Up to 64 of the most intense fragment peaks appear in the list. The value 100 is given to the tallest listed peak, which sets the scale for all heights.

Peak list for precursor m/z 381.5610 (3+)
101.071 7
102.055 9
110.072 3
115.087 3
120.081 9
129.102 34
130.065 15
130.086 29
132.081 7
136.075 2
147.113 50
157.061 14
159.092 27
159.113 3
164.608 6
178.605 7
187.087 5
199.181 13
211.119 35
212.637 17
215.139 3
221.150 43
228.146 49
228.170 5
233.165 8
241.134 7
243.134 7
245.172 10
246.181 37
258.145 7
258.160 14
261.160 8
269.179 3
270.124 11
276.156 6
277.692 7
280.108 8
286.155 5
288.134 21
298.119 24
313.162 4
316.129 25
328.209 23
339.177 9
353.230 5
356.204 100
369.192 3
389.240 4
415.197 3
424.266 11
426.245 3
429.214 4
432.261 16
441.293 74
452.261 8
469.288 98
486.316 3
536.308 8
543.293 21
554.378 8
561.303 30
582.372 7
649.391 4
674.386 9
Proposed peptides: {"ARQLIEWVK": 0.99}
Molecular formula: C53H87N15O13 | Calculated monoisotopic mass: 1141.6608 Da | Precursor mass error: +0.3 ppm | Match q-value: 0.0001 | Organism: Mus musculus | Observed mass: 1141.661 Da | Residues whose order the peaks leave open: A1-R2
Peaks accounted for: [(147.11, "y1"), (246.18, "y2"), (432.26, "y3"), (561.30, "y4"), (674.39, "y5"), (228.15, "b2"), (356.20, "b3"), (178.61, "b3²⁺"), (469.29, "b4"), (582.37, "b5"), (129.10, "y1-H2O"), (130.09, "y1-NH3"), (228.17, "y2-H2O"), (543.29, "y4-H2O"), (211.12, "b2-NH3"), (339.18, "b3-NH3"), (452.26, "b4-NH3"), (328.21, "a3"), (441.29, "a4"), (554.38, "a5"), (215.14, "int IE-CO"), (243.13, "int IE"), (258.16, "int WV-CO"), (286.16, "int WV"), (288.13, "int EW-CO"), (298.12, "int EW-H2O"), (316.13, "int EW"), (415.20, "int EWV"), (429.21, "int IEW"), (101.07, "imm Q"), (102.06, "imm E"), (159.09, "imm W")]

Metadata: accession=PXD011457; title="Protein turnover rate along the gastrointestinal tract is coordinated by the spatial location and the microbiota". organism=Mus musculus. Sample details: fraction: SAX fraction pH 3. Digested with trypsin. The fragments were produced by HCD.